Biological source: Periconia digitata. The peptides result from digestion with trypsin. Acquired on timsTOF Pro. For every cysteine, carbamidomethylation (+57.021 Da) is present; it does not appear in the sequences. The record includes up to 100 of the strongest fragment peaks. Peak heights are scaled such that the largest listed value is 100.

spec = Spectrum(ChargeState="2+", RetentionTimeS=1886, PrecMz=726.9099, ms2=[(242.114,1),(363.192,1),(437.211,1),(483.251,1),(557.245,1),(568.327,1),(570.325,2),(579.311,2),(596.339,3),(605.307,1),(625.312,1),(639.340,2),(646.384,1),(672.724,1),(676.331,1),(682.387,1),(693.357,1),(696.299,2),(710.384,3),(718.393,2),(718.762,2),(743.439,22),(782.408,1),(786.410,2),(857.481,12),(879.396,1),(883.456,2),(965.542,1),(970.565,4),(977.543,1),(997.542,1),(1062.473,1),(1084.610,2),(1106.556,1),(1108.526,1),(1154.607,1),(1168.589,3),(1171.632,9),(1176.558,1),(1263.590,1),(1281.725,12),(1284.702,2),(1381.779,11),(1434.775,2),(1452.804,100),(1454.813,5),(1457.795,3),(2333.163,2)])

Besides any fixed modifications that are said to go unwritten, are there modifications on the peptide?
Modifications to report: none.

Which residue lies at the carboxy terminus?
Arginine, i.e. R.

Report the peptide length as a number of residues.
14 amino acid residues.

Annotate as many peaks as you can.
363.19 (y(3)) | 646.38 (y(6)) | 743.44 (y(7)) | 857.48 (y(8)) | 970.57 (y(9)) | 1084.61 (y(10)) | 1171.63 (y(11)) | 1284.70 (y(12)) | 1381.78 (y(13)) | 483.25 (b(5)) | 596.34 (b(6)) | 710.38 (b(7)) | 977.54 (b(10)) | 1154.61 (y(11)-NH3) | 682.39 (y(13)-H2O++) | 579.31 (b(6)-NH3) | 693.36 (b(7)-NH3) | 718.39 (prec-NH3++) | 1452.80 (prec) | 639.34 (internal-PLSNLN)

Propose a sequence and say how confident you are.
APLSNLNPGLLTSR
Reliability: 99%

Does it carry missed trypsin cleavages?
None.